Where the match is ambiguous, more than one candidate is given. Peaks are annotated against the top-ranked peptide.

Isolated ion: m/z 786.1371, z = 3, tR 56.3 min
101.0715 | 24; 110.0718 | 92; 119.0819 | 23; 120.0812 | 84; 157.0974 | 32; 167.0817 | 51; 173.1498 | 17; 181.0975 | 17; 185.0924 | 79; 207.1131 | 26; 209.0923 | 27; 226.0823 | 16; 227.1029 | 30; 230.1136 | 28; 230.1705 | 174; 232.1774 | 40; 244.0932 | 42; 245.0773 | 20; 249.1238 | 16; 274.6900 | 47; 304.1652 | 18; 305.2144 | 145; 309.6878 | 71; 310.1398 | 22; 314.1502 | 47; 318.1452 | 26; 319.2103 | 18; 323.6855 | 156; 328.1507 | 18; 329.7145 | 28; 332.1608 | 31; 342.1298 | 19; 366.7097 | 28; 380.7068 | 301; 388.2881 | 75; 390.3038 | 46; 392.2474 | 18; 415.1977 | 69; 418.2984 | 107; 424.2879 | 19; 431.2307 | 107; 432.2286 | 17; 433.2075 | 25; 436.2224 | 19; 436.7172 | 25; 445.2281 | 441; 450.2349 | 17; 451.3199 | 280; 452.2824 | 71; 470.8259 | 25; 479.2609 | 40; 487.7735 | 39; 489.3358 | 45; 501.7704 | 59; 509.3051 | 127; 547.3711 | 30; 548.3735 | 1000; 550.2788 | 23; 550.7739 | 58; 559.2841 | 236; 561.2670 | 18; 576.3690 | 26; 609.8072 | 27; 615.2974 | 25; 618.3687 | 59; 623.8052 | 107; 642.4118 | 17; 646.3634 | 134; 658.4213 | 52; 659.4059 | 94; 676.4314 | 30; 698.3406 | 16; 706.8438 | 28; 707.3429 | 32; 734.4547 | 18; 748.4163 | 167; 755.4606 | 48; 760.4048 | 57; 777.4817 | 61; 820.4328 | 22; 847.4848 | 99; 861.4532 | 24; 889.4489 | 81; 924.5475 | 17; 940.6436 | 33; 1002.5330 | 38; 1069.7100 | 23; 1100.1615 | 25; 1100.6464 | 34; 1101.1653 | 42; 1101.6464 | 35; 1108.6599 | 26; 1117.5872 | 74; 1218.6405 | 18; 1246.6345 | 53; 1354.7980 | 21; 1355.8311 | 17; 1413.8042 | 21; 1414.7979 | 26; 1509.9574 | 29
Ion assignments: {"451.3199": "y1", "940.6436": "y3", "470.8259": "y3^2", "642.4118": "y6^2", "755.4606": "y8^2", "418.2984": "b1", "489.3358": "b2", "576.3690": "b3", "748.4163": "b5", "847.4848": "b6", "390.3038": "a1", "548.3735": "a3", "310.1398": "internal-PET-18", "328.1507": "internal-PET", "305.2144": "tag ion"}
Ranked matches:
1. [+304.2071]-IASGDVPETIEGK[+304.2071]K[+304.2071] (prob. 0.99)
Theoretical neutral mass: 2355.3831 Da | Precursor error: +2.7 ppm | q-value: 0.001 | Source protein: Chaperone protein ClpC1, chloroplastic (CLPC1, Q9FI56) | Species: Arabidopsis thaliana | Order not fixed by the main ion series: G4-D5, P7-E8, T9-E11, G12-K13

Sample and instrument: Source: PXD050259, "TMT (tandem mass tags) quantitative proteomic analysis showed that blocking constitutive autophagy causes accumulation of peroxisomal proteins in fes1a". The material is from Arabidopsis thaliana. The sample: material: seedlings; medium: MS solid medium. Enzyme: trypsin. Fragment spectra were generated by HCD and measured on Q Exactive HF.